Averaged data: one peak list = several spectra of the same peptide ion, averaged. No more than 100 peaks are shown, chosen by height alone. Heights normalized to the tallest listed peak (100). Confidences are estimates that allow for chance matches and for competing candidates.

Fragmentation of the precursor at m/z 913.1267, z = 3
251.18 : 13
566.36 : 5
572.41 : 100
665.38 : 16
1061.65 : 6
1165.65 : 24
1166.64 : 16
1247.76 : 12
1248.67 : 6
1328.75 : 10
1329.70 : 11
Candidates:
  HLLSNVLPSVEGYYGNC[+57.0215]VYPGGLTK, 60%
Ion assignments: 251.18 [b2], 572.41 [y6], 1165.65 [y11], 1166.64 [y11 isotope], 1328.75 [y12], 1329.70 [y12 isotope]

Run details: Species: Zea mays. Precursors were fragmented using HCD. Low-resolution MS/MS; allow 0.5 m/z on fragment masses.